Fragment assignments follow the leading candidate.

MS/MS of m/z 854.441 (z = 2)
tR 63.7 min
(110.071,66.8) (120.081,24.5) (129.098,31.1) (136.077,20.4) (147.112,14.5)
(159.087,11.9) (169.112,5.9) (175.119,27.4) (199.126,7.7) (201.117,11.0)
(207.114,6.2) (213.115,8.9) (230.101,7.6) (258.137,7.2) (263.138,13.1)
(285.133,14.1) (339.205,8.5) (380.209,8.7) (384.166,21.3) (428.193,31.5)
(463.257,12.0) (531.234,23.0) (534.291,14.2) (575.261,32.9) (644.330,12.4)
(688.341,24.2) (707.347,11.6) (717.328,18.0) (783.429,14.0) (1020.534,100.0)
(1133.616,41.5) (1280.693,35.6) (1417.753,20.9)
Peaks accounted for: y1 +K at 147.112, y4 +STQ at 463.257, y5 +A at 534.291, y9 at 1020.534, y10 +L at 1133.616, y11 +F at 1280.693, y12 +H at 1417.753, b3 +[Delta:H(2)C(2)]-TYH at 428.193, b4 +F at 575.261, b5 +L at 688.341, a2 at 263.138, int(HF) at 285.133, imm(H) at 110.071, imm(F) at 120.081, imm(Y) at 136.077
Proposed peptides: {"[Delta:H(2)C(2)]-TYHFLPEFLASTQK": 0.80}
Precursor neutral mass: 1706.867 Da

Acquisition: Peptides were produced with trypsin as the protease.